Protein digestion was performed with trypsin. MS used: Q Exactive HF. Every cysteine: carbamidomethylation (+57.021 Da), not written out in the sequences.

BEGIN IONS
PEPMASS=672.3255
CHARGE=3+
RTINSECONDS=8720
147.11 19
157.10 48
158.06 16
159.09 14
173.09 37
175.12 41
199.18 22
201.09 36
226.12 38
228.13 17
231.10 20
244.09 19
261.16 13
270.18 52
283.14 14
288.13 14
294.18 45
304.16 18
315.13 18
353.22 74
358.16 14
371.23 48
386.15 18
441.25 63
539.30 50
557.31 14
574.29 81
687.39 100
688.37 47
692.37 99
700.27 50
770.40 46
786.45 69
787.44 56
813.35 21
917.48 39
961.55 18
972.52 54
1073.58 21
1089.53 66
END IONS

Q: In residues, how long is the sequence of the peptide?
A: Residue count: 17.

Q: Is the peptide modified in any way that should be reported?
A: Negative.

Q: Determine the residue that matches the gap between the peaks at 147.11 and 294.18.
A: Spacing 147.07 -> phenylalanine (F), residue mass 147.07.

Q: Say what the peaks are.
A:
1089.53: y9
441.25: y3
700.27: b6
770.40: y6
294.18: y2
917.48: y7
173.09: a2
201.09: b2
147.11: y1
315.13: b3

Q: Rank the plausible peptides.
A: AENPQCLLGDFVTEFFK
Reliability: 0.99

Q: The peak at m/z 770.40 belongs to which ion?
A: The ion y6 gives the peak at m/z 770.40; it corresponds to the last 6 residues (VTEFFK), charge 1+.